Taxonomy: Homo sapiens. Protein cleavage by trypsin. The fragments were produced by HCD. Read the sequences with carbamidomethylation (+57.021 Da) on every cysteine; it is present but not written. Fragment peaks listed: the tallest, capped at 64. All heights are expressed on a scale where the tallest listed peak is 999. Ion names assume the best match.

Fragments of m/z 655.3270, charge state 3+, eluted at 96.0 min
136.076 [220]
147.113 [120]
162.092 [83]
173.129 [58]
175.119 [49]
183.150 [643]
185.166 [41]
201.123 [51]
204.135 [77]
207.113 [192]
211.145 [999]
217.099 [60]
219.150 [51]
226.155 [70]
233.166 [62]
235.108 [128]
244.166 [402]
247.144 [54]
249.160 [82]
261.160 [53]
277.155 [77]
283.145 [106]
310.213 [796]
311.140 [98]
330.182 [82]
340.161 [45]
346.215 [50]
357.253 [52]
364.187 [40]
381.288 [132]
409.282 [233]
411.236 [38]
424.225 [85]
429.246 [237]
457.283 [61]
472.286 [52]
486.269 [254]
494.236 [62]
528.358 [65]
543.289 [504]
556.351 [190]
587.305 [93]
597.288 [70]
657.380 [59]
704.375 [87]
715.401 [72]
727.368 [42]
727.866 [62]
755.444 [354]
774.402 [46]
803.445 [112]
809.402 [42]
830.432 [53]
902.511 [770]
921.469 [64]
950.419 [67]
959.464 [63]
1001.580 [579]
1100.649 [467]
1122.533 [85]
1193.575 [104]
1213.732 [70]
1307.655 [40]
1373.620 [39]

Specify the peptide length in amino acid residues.
Residues: 16.

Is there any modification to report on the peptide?
Yes. Modification entry: deamidation on N12.

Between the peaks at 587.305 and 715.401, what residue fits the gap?
Peak-to-peak difference 128.096; matches lysine (K), residue mass 128.095.

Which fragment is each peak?
136.076 (imm. Y), 147.113 (y1), 207.113 (a2), 217.099 (b2-H2O), 226.155 (y2-H2O), 235.108 (b2), 244.166 (y2), 330.182 (b3-H2O), 357.253 (y3), 587.305 (y5), 597.288 (y10++), 715.401 (y6), 727.368 (y12++), 727.866 (y12++ isotope), 830.432 (y7), 959.464 (y8), 1122.533 (y9), 1193.575 (y10)

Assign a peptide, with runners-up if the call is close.
FSLYFLAYEDKN[Deamidated]DIPK, 0.98

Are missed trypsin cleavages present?
Yes: after K11 (1 in all).